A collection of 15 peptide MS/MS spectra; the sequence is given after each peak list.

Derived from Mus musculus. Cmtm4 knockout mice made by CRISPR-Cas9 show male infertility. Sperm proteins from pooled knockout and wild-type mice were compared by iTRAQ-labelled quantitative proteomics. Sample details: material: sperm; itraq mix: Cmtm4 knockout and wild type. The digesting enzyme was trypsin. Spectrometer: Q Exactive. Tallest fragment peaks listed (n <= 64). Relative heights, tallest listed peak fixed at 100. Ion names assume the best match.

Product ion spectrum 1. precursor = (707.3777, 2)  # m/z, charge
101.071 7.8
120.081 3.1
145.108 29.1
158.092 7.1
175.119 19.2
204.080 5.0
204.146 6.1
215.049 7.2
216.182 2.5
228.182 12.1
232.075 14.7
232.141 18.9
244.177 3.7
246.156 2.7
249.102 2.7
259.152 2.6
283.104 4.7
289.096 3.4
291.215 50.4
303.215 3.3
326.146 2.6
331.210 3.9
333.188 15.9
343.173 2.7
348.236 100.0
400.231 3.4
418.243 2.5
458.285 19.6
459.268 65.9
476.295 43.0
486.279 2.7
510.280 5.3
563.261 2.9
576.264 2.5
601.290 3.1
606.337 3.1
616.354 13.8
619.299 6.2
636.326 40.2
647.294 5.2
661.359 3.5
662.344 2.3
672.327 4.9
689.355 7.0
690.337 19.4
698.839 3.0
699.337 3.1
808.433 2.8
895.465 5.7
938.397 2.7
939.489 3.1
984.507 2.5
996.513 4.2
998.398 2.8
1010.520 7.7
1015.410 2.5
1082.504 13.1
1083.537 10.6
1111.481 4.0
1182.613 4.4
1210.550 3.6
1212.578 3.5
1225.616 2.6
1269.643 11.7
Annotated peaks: y1+ at 175.119, y4+ at 459.268, y5+ at 606.337, y8+ at 895.465, y9+ at 996.513, y10+ at 1083.537, b1+ at 232.141, b2+ at 331.210, b3+ at 418.243, b10+ at 1182.613, y1-NH3+ at 158.092, y3-NH3+ at 343.173, b3-H2O+ at 400.231, b6-H2O+ at 689.355, a1+ at 204.146, a2+ at 303.215, immonium Q at 101.071, immonium F at 120.081, whole tag at 145.108
Proposed peptides:
- (itraq4)-SVSTSTTFVQGR | 0.99
Elemental formula: C57[13C]3H100N17[15N]O21
Backbone bonds with an ion: 8 of 11
Species: Mus musculus
Precursor neutral mass: 1412.741 Da
Order not shown by the fragments: S5-T7, V9-Q10

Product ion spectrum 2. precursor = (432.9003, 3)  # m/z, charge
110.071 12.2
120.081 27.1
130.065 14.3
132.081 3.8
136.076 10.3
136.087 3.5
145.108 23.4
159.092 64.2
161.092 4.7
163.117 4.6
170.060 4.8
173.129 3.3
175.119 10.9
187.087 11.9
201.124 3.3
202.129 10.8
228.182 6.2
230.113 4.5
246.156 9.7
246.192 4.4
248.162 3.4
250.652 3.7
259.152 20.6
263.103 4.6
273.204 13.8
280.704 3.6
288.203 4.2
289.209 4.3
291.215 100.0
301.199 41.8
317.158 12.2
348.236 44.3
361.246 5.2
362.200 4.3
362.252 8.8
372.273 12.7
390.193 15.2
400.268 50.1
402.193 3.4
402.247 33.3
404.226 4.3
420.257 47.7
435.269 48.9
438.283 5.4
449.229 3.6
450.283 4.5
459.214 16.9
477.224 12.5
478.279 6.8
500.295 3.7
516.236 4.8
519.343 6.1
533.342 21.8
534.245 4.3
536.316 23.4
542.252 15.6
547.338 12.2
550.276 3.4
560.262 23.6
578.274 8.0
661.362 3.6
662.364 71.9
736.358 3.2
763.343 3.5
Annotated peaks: y1+ at 291.215, y2+ at 420.257, y3+ at 533.342, b1+ at 259.152, b2+ at 390.193, b3+ at 477.224, b4+ at 578.274, y1-H2O+ at 273.204, y2-H2O+ at 402.247, b3-H2O+ at 459.214, b4-H2O+ at 560.262, a2+ at 362.200, a3+ at 449.229, a4+ at 550.276, immonium W at 159.092, whole tag at 145.108
Proposed peptides:
- (itraq4)-NMSTWIEK(itraq4) | 0.99
Elemental formula: C52[13C]6H93N13[15N]2O16S
Backbone bonds with an ion: 7 of 7
Species: Mus musculus
Precursor neutral mass: 1295.679 Da
Order not shown by the fragments: none

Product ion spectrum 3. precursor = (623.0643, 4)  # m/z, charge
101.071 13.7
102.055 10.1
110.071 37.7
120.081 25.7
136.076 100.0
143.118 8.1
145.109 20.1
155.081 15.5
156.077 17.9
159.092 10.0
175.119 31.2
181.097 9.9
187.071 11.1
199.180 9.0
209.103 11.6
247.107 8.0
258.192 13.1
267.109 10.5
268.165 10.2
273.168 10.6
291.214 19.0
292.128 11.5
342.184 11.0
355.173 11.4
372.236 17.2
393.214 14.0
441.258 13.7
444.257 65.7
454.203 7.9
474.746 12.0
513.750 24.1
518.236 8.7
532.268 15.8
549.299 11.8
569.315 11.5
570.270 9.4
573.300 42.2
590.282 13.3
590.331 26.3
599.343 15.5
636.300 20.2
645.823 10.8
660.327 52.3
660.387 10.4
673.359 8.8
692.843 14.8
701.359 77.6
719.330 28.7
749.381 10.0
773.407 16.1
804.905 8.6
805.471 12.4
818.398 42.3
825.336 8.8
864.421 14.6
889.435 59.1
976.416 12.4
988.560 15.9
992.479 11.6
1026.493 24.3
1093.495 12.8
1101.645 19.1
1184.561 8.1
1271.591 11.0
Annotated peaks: y1+ at 175.119, y4+ at 590.282, y5+ at 719.330, y6+ at 818.398, y7+ at 889.435, y8+ at 1026.493, y8++ at 513.750, y10+ at 1184.561, y11+ at 1271.591, y11++ at 636.300, y12++ at 692.843, y13++ at 749.381, b1+ at 258.192, b3+ at 444.257, b4+ at 573.300, b5+ at 701.359, b6+ at 864.421, b7+ at 992.479, y14-NH3++ at 804.905, a5+ at 673.359, int AD at 187.071, int AH at 209.103, int QY at 292.128, immonium Q at 101.071, immonium E at 102.055, immonium H at 110.071, immonium F at 120.081, immonium Y at 136.076, whole tag at 145.109
Proposed peptides:
- (itraq4)-LADEQYQLLSSAHAVEMFHR | 0.99
Elemental formula: C107[13C]3H169N30[15N]O33S
Backbone bonds with an ion: 15 of 19
Species: Mus musculus
Precursor neutral mass: 2488.228 Da
Order not shown by the fragments: A2-D3, S11-A12, M17-H19

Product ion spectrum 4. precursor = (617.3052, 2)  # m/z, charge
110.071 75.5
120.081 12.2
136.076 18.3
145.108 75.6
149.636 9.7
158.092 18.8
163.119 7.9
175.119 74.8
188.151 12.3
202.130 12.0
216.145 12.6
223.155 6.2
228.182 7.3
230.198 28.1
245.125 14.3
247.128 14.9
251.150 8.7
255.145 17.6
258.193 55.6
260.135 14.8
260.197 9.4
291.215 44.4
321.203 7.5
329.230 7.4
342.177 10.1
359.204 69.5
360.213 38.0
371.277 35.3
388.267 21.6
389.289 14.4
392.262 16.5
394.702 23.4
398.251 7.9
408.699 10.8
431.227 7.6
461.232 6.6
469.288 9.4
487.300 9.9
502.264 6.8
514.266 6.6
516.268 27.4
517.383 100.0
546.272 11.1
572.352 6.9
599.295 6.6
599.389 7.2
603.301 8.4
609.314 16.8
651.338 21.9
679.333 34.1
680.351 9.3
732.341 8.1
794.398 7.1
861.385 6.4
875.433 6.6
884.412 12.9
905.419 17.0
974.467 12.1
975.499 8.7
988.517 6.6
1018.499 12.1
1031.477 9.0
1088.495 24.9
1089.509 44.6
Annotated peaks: y1+ at 175.119, y4+ at 603.301, y5+ at 732.341, y6+ at 861.385, y7+ at 974.467, b1+ at 260.135, b3+ at 502.264, y1-NH3+ at 158.092, whole tag at 145.108
Proposed peptides:
- (itraq4)-DLEEWNQR | 0.90
Elemental formula: C50[13C]3H80N15[15N]O18
Backbone bonds with an ion: 5 of 7
Species: Mus musculus
Precursor neutral mass: 1232.596 Da
Order not shown by the fragments: W5-Q7

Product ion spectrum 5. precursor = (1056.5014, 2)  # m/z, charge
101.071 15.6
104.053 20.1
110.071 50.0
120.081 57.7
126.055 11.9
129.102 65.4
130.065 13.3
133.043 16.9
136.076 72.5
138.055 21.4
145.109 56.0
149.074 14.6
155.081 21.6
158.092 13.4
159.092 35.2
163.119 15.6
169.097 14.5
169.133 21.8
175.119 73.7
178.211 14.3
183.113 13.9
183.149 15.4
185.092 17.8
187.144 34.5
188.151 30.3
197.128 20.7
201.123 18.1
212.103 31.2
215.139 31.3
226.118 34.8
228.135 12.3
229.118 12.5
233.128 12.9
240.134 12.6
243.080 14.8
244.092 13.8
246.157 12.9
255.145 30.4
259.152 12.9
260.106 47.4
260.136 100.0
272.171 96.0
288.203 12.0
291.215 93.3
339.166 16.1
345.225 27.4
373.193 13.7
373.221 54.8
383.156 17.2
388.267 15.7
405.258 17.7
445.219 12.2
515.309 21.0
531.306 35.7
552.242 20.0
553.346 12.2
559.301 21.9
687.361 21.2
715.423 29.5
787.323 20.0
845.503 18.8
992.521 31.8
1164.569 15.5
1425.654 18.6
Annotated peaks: y1+ at 175.119, y2+ at 272.171, y8+ at 992.521, y10+ at 1164.569, y12+ at 1425.654, b1+ at 260.136, b2+ at 373.221, b3+ at 559.301, b4+ at 687.361, y1-NH3+ at 158.092, y2-NH3+ at 255.145, a2+ at 345.225, a3+ at 531.306, immonium Q at 101.071, immonium M at 104.053, immonium F at 120.081, immonium C(cam) at 133.043, immonium W at 159.092, whole tag at 145.109
Proposed peptides:
- (itraq4)-DLWQTC(cam)GDLMFSLEPR | 0.99
Elemental formula: C90[13C]3H142N23[15N]O28S2
Backbone bonds with an ion: 8 of 15
Precursor neutral mass: 2110.988 Da
Order not shown by the fragments: T5-C6, G7-D8, L9-E14

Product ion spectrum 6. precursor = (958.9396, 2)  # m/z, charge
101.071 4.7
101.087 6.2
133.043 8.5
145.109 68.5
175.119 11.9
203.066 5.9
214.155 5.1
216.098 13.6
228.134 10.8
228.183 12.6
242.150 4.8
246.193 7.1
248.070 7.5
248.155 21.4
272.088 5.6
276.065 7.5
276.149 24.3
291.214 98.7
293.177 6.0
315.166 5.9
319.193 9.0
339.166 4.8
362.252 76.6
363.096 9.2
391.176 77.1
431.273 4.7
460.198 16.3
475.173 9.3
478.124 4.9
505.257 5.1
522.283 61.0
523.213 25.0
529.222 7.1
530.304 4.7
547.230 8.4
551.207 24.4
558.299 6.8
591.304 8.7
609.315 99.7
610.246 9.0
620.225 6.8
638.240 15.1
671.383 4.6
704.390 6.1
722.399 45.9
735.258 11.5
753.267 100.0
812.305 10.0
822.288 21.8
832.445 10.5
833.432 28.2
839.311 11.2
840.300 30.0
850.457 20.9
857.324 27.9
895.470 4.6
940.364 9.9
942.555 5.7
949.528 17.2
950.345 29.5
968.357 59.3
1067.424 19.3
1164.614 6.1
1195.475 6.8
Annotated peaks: y1+ at 291.214, y2+ at 362.252, y3+ at 522.283, y4+ at 609.315, y5+ at 722.399, y6+ at 850.457, y7+ at 949.528, y9+ at 1164.614, b1+ at 276.149, b2+ at 391.176, b3+ at 551.207, b4+ at 638.240, b5+ at 753.267, b6+ at 840.300, b7+ at 968.357, b8+ at 1067.424, b9+ at 1195.475, y3-NH3+ at 505.257, y4-H2O+ at 591.304, y5-H2O+ at 704.390, y6-H2O+ at 832.445, y6-NH3+ at 833.432, b4-H2O+ at 620.225, b5-H2O+ at 735.258, b6-H2O+ at 822.288, b7-H2O+ at 950.345, a1+ at 248.155, a3+ at 523.213, a4+ at 610.246, a6+ at 812.305, a7+ at 940.364, int SD at 203.066, int QL-CO at 214.155, int SQ at 216.098, int QV at 228.134, int QL at 242.150, int C(cam)S at 248.070, int DC(cam) at 276.065, int SQV at 315.166, int DC(cam)S at 363.096, int DC(cam)SD at 478.124, immonium Q at 101.071, immonium C(cam) at 133.043, whole tag at 145.109
Proposed peptides:
- (itraq4)-MDC(cam)SDSQVQLSC(cam)AK(itraq4) | 0.99
Elemental formula: C70[13C]6H129N21[15N]2O28S3
Backbone bonds with an ion: 13 of 13
Species: Mus musculus
Precursor neutral mass: 1915.865 Da
Order not shown by the fragments: none

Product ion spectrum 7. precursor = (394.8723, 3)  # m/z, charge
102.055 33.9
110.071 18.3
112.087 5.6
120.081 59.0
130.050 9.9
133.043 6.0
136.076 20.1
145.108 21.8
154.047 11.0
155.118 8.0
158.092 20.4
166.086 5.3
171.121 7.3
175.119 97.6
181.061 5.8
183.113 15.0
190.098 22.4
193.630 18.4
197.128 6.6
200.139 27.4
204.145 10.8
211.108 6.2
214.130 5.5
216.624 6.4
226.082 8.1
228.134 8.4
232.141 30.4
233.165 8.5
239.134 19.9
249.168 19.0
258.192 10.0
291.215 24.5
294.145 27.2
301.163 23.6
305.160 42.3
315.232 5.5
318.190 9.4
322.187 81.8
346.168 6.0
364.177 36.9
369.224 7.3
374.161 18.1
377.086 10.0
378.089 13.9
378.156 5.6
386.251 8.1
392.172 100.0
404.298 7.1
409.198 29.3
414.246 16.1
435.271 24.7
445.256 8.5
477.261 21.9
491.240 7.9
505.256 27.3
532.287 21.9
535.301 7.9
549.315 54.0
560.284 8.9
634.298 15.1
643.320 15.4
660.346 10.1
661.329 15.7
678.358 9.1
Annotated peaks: y1+ at 175.119, y2+ at 322.187, y3+ at 435.271, y4+ at 549.315, y5+ at 678.358, b1+ at 232.141, b2+ at 392.172, b3+ at 505.256, b4+ at 634.298, y1-NH3+ at 158.092, y2-NH3+ at 305.160, y4-NH3+ at 532.287, y5-H2O+ at 660.346, y5-NH3+ at 661.329, b2-H2O+ at 374.161, a1+ at 204.145, a2+ at 364.177, a3+ at 477.261, int NI-CO at 200.139, int NI at 228.134, immonium E at 102.055, immonium R-NH3 at 112.087, immonium F at 120.081, immonium C(cam) at 133.043, whole tag at 145.108
Proposed peptides:
- (itraq4)-SC(cam)IENIFR | 0.99
Elemental formula: C48[13C]3H83N14[15N]O15S
Backbone bonds with an ion: 7 of 7
Species: Mus musculus
Precursor neutral mass: 1181.595 Da
Order not shown by the fragments: none

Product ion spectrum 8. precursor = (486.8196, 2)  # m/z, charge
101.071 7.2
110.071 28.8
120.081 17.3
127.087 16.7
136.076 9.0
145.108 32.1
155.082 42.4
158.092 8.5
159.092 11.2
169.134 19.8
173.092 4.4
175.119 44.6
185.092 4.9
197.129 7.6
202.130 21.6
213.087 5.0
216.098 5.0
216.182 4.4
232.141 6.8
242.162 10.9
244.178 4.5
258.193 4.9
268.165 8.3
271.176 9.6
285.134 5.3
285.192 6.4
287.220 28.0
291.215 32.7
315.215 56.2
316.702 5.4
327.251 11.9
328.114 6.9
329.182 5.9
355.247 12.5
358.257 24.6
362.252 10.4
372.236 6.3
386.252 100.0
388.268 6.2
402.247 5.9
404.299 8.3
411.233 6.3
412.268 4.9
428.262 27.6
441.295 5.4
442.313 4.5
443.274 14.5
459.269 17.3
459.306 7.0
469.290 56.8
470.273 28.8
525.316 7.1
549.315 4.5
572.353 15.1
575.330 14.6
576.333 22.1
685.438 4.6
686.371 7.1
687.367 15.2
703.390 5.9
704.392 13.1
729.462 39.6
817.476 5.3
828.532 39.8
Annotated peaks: y1+ at 175.119, y6+ at 729.462, b1+ at 244.178, b3+ at 459.269, b4+ at 572.353, b5+ at 685.438, y1-NH3+ at 158.092, y2-NH3+ at 271.176, a1+ at 216.182, immonium Q at 101.071, whole tag at 145.108
Proposed peptides:
- (itraq4)-VSQLLLR | 0.90
Elemental formula: C41[13C]3H81N12[15N]O11
Backbone bonds with an ion: 5 of 6
Precursor neutral mass: 971.625 Da
Order not shown by the fragments: S2-Q3

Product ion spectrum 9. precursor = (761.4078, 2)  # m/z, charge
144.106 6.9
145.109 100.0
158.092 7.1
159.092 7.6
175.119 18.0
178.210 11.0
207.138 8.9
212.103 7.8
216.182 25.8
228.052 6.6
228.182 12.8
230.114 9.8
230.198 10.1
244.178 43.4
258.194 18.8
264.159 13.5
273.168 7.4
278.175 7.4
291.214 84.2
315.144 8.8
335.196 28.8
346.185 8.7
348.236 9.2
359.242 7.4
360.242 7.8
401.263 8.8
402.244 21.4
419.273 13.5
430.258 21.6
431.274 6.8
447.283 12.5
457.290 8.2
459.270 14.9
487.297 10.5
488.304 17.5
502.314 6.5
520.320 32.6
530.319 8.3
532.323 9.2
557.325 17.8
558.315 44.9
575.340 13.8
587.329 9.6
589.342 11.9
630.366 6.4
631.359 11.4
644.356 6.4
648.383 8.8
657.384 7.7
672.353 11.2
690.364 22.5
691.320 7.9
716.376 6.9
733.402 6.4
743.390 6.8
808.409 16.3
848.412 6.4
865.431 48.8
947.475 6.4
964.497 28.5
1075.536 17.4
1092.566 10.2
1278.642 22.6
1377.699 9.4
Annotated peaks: y1+ at 291.214, y2+ at 419.273, y3+ at 520.320, y4+ at 648.383, y5+ at 808.409, y6+ at 865.431, y7+ at 964.497, y8+ at 1092.566, y9+ at 1278.642, b1+ at 244.178, b2+ at 430.258, b3+ at 558.315, b4+ at 657.384, y2-H2O+ at 401.263, y2-NH3+ at 402.244, y3-H2O+ at 502.314, y4-H2O+ at 630.366, y4-NH3+ at 631.359, y6-NH3+ at 848.412, y7-NH3+ at 947.475, y8-NH3+ at 1075.536, a1+ at 216.182, a3+ at 530.319, int QT-H2O at 212.103, int QT at 230.114, int WQ at 315.144, immonium W at 159.092, whole tag at 145.109
Proposed peptides:
- (itraq4)-VWQVGC(cam)QTQK(itraq4) | 0.99
Elemental formula: C61[13C]6H108N18[15N]2O18S
Backbone bonds with an ion: 9 of 9
Species: Mus musculus
Precursor neutral mass: 1520.801 Da
Order not shown by the fragments: none

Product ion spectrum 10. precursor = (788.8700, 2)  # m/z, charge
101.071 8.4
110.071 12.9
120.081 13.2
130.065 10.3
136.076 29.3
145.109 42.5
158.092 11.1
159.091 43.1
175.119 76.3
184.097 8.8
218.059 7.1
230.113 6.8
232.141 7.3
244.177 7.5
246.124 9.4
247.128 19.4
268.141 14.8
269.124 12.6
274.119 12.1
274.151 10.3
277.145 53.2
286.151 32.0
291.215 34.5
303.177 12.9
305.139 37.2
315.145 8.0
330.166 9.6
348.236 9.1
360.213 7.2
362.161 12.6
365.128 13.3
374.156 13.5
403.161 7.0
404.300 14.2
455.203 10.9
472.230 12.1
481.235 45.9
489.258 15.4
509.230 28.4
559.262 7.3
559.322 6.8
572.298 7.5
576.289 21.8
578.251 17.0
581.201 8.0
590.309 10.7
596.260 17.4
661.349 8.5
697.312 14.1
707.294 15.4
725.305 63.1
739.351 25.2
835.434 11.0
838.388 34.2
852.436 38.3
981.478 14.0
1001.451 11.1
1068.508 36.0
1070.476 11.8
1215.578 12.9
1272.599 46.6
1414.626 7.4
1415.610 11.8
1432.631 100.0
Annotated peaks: y1+ at 175.119, y2+ at 303.177, y3+ at 489.258, y4+ at 576.289, y5+ at 739.351, y6+ at 852.436, y7+ at 981.478, y8+ at 1068.508, y9+ at 1215.578, y10+ at 1272.599, b1+ at 305.139, b2+ at 362.161, b3+ at 509.230, b4+ at 596.260, b5+ at 725.305, b6+ at 838.388, b7+ at 1001.451, y1-NH3+ at 158.092, y2-NH3+ at 286.151, y3-NH3+ at 472.230, y4-NH3+ at 559.262, b4-H2O+ at 578.251, b5-H2O+ at 707.294, b8-H2O+ at 1070.476, a1+ at 277.145, a3+ at 481.235, a5+ at 697.312, int SW-CO at 246.124, int SW at 274.119, int WQ at 315.145, int SEL at 330.166, immonium Q at 101.071, immonium F at 120.081, immonium Y at 136.076, immonium W at 159.091, whole tag at 145.109
Proposed peptides:
- (itraq4)-C(cam)GFSELYSWQR | 0.99
Elemental formula: C68[13C]3H101N18[15N]O20S
Backbone bonds with an ion: 10 of 10
Species: Mus musculus
Precursor neutral mass: 1575.725 Da
Order not shown by the fragments: none

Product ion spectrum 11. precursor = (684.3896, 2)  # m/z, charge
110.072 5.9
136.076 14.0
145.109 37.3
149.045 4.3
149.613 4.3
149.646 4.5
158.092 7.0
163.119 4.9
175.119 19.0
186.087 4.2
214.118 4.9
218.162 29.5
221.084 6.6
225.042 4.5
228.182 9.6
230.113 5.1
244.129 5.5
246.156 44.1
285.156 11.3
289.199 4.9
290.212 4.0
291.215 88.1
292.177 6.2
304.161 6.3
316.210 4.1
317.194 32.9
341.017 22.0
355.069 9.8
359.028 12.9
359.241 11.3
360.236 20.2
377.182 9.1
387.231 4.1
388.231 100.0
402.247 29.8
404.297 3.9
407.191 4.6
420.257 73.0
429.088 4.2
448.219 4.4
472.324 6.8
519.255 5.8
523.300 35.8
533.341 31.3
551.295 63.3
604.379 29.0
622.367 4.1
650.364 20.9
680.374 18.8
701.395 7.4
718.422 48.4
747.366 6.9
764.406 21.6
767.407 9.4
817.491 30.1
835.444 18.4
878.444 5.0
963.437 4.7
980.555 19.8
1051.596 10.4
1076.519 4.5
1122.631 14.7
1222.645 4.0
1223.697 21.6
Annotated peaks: y1+ at 291.215, y2+ at 420.257, y3+ at 533.341, y4+ at 604.379, y5+ at 718.422, y6+ at 817.491, y7+ at 980.555, y8+ at 1051.596, y9+ at 1122.631, b1+ at 246.156, b2+ at 317.194, b3+ at 388.231, b4+ at 551.295, b5+ at 650.364, b6+ at 764.406, b7+ at 835.444, y2-H2O+ at 402.247, y5-NH3+ at 701.395, a1+ at 218.162, a2+ at 289.199, a3+ at 360.236, a4+ at 523.300, a5+ at 622.367, int NA-CO at 158.092, int NA at 186.087, int VN at 214.118, int VNA at 285.156, int YVN at 377.182, int AYVN at 448.219, immonium Y at 136.076, whole tag at 145.109
Proposed peptides:
- (itraq4)-TAAYVNAIEK(itraq4) | 0.99
Elemental formula: C56[13C]6H102N14[15N]2O18
Backbone bonds with an ion: 9 of 9
Species: Mus musculus
Precursor neutral mass: 1366.765 Da
Order not shown by the fragments: none

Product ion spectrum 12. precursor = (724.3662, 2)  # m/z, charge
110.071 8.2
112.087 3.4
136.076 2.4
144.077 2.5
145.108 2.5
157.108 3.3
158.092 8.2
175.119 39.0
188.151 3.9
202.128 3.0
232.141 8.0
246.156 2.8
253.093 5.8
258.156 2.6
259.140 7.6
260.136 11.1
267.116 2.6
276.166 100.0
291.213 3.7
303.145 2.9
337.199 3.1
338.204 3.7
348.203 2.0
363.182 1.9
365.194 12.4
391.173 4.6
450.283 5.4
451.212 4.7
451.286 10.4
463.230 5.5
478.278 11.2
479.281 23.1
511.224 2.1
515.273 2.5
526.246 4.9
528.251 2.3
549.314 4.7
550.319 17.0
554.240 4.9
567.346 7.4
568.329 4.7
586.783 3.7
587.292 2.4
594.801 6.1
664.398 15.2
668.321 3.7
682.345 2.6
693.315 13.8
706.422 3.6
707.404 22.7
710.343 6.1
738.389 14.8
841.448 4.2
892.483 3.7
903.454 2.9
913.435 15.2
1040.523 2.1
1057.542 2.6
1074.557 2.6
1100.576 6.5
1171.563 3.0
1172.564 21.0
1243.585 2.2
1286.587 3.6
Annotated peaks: y1+ at 175.119, y2+ at 276.166, y4+ at 528.251, y6+ at 738.389, y9++ at 594.801, b1+ at 260.136, b2+ at 391.173, b3+ at 554.240, b4+ at 710.343, b7+ at 1057.542, b8+ at 1172.564, b8++ at 586.783, y1-H2O+ at 157.108, y1-NH3+ at 158.092, y2-H2O+ at 258.156, y2-NH3+ at 259.140, y4-NH3+ at 511.224, y9-NH3+ at 1171.563, b4-NH3+ at 693.315, b6-NH3+ at 903.454, a1+ at 232.141, a2+ at 363.182, a3+ at 526.246, a4+ at 682.345, int HD at 253.093, int PLH at 348.203, int MYR at 451.212, int PLHD at 463.230, immonium H at 110.071, immonium R-NH3 at 112.087, immonium Y at 136.076, whole tag at 145.108
Proposed peptides:
- (itraq4)-DMYRPLHDTR | 0.99
Elemental formula: C59[13C]3H98N19[15N]O18S
Backbone bonds with an ion: 8 of 9
Species: Mus musculus
Precursor neutral mass: 1446.718 Da
Order not shown by the fragments: P5-L6

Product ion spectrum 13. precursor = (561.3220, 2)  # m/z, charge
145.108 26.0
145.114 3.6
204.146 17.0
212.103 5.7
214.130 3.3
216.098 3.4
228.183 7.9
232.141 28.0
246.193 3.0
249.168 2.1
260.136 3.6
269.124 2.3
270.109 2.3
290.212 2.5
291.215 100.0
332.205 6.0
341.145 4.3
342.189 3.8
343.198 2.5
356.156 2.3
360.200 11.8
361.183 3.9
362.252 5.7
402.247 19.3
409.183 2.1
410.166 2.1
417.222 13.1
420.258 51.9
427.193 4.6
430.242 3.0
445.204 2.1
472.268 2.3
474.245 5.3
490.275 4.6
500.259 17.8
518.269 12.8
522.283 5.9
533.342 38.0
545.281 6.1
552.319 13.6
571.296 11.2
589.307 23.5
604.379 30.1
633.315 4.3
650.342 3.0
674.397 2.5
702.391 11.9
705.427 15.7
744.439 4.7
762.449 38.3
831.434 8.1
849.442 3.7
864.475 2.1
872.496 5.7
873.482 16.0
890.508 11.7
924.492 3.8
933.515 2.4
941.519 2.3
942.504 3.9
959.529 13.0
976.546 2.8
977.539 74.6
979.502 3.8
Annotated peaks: y1+ at 291.215, y2+ at 420.258, y3+ at 533.342, y4+ at 604.379, y5+ at 705.427, y6+ at 762.449, y7+ at 890.508, b1+ at 232.141, b2+ at 360.200, b3+ at 417.222, b4+ at 518.269, b5+ at 589.307, b6+ at 702.391, b7+ at 831.434, y2-H2O+ at 402.247, y6-H2O+ at 744.439, y7-H2O+ at 872.496, y7-NH3+ at 873.482, b2-H2O+ at 342.189, b4-H2O+ at 500.259, b5-H2O+ at 571.296, a1+ at 204.146, a2+ at 332.205, a4+ at 490.275, a6+ at 674.397, p-H2O++ at 552.319, int GTAL at 343.198, whole tag at 145.108
Proposed peptides:
- (itraq4)-SQGTALEK(itraq4) | 0.99
Elemental formula: C42[13C]6H84N12[15N]2O16
Backbone bonds with an ion: 7 of 7
Species: Mus musculus
Precursor neutral mass: 1120.629 Da
Order not shown by the fragments: none

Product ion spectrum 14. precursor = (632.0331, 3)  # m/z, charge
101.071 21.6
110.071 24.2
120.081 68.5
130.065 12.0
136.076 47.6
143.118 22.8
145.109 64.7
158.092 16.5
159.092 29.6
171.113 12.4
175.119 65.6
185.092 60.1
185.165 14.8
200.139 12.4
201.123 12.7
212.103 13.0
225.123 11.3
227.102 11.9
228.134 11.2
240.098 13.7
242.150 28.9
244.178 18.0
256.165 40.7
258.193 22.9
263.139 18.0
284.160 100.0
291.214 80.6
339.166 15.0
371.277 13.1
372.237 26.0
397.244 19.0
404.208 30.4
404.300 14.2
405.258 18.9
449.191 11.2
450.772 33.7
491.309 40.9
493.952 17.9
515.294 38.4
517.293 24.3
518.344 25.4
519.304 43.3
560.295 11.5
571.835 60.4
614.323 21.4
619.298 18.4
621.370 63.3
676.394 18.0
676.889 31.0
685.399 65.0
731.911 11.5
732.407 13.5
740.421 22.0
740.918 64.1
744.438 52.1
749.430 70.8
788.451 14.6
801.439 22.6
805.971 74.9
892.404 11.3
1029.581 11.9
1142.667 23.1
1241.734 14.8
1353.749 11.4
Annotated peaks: y1+ at 291.214, y2+ at 405.258, y3+ at 518.344, y5+ at 744.438, y6++ at 450.772, y7+ at 1029.581, y7++ at 515.294, y8+ at 1142.667, y8++ at 571.835, y9+ at 1241.734, y9++ at 621.370, y10++ at 685.399, y11++ at 749.430, y12++ at 805.971, b2+ at 185.092, b3+ at 284.160, b4+ at 397.244, y10-H2O++ at 676.394, y10-NH3++ at 676.889, y11-H2O++ at 740.421, y11-NH3++ at 740.918, a3+ at 256.165, int AV-CO at 143.118, int AV at 171.113, int QV-CO at 200.139, int PE at 227.102, int QV at 228.134, int LQ at 242.150, immonium Q at 101.071, whole tag at 145.109
Proposed peptides:
- (ac)-AAVLQQVLERPELNK(itraq4) | 0.99
Elemental formula: C81[13C]3H144N23[15N]O25
Backbone bonds with an ion: 12 of 14
Species: Mus musculus
Precursor neutral mass: 1893.077 Da
Order not shown by the fragments: A1-A2, P11-E12

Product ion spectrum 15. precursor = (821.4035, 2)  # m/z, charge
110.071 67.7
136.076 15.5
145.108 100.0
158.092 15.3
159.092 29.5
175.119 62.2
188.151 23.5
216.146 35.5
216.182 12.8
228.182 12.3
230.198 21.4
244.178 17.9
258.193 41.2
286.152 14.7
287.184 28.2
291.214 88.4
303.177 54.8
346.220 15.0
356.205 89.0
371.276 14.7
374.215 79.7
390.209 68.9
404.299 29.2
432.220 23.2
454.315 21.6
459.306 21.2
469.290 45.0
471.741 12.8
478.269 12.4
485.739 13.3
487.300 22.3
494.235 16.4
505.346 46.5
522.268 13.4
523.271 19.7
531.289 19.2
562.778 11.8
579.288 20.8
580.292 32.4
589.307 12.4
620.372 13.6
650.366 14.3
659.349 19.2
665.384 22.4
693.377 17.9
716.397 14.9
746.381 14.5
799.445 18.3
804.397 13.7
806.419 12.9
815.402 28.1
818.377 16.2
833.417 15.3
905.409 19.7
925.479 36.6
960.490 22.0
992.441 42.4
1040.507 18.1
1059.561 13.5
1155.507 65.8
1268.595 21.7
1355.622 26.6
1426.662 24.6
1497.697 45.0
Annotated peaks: y1+ at 175.119, y2+ at 303.177, y3+ at 432.220, y6+ at 818.377, y7+ at 905.409, y8+ at 992.441, y9+ at 1155.507, y10+ at 1268.595, y11+ at 1355.622, y12+ at 1426.662, b1+ at 216.146, b2+ at 287.184, b3+ at 374.215, b4+ at 487.300, b5+ at 650.366, y1-NH3+ at 158.092, y2-NH3+ at 286.152, b3-H2O+ at 356.205, b4-H2O+ at 469.290, b7-H2O+ at 806.419, a1+ at 188.151, a3+ at 346.220, a4+ at 459.306, immonium Y at 136.076, immonium W at 159.092, whole tag at 145.108
Proposed peptides:
- (itraq4)-AASIYSSWAEEQR | 0.99
Elemental formula: C69[13C]3H108N19[15N]O24
Backbone bonds with an ion: 10 of 12
Species: Mus musculus
Precursor neutral mass: 1640.792 Da
Order not shown by the fragments: W8-E10